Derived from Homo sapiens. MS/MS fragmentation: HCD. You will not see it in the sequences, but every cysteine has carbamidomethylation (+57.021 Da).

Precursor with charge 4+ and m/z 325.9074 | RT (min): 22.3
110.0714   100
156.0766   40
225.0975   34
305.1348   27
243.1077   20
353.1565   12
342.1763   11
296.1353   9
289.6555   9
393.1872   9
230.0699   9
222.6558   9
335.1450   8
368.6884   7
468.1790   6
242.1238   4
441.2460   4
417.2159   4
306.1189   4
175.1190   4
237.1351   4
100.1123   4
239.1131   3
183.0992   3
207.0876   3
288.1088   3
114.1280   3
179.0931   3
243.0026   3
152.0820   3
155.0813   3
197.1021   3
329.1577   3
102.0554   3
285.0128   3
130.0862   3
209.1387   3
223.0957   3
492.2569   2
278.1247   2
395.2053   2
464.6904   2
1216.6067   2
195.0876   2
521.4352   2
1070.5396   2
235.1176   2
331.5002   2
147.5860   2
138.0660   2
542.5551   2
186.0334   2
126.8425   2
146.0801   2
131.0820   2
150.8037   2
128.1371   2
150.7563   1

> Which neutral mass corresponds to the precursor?
The calculation (m/z − 1.00728) × 4 returns 1299.600 Da.

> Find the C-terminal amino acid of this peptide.
H, that is, histidine.

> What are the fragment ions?
y1+ +H 156.0766
y2+ +S 243.1077
y3+ +V 342.1763
y4+ +V 441.2460
y5++ +H 289.6555
y7++ +GT 368.6884
y8++ +P 417.2159
b2+ +HS 225.0975
b3+ +Q 353.1565
b4+ +D 468.1790
y1-H2O+ 138.0660
b2-H2O+ 207.0876
b3-H2O+ 335.1450
a2+ 197.1021
internal-PG 155.0813
internal-HV-CO 209.1387
internal-HV 237.1351
internal-TH 239.1131
internal-GTH-H2O 278.1247
internal-GTH 296.1353
internal-PGTH 393.1872
internal-GTHV 395.2053
internal-PGTHV 492.2569
Imm-H 110.0714

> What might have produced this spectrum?
HSQDPGTHVVSH (0.99)

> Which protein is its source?
Nucleolar protein 11 (NOL11, Q9H8H0), residues 347 to 358.

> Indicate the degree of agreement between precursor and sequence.
Using the theoretical m/z of 325.9062, one obtains an error of +3.7 ppm.

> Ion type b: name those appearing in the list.
b2, b3 and b4.

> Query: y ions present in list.
y1, y2, y3, y4, y5, y7 and y8.